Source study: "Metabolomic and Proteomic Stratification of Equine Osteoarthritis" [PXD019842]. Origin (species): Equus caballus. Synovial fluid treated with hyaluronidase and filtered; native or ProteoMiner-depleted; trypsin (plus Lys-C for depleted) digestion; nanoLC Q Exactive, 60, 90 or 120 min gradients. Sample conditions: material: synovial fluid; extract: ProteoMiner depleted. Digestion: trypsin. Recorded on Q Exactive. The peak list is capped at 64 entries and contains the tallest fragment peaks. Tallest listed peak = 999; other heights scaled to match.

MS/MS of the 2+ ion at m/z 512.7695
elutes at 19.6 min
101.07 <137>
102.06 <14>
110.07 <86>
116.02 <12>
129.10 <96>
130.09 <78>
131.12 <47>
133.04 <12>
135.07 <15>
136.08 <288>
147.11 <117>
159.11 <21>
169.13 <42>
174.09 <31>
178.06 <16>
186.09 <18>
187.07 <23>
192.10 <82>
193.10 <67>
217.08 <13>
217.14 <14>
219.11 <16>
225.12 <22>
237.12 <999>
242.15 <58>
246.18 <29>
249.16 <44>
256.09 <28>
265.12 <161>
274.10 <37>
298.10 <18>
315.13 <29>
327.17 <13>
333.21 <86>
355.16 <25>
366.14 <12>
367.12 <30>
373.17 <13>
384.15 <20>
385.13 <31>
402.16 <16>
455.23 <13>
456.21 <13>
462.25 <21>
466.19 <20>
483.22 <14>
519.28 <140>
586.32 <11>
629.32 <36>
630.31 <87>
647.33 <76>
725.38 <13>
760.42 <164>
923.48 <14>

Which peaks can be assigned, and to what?
237.12 -> a2 | 136.08 -> immonium Y | 760.42 -> y7 | 265.12 -> b2 | 519.28 -> y5 | 101.07 -> immonium Q | 147.11 -> y1 | 129.10 -> y1-H2O | 630.31 -> y6-NH3 | 333.21 -> y3 | 130.09 -> y1-NH3 | 647.33 -> y6 | 242.15 -> int(LQ) | 274.10 -> int(GES) | 629.32 -> y6-H2O | 315.13 -> int(QGE) | 246.18 -> y2 | 256.09 -> int(GES-H2O) | 187.07 -> int(GE) | 462.25 -> y4 | 186.09 -> int(QG) | 402.16 -> int(QGES) | 923.48 -> y8 | 102.06 -> immonium E | 217.08 -> int(ES) | 373.17 -> int(GESV)

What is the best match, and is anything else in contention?
TYLQGESVK (prob. 99%)

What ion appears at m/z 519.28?
The ion y5 accounts for m/z 519.28: the last 5 residues (GESVK), charge 1+.

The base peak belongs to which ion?
That peak, m/z 237.12, is a2: the first 2 residues (TY), charge 1+, minus CO.

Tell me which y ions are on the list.
y1, y2, y3, y4, y5, y6, y7 and y8.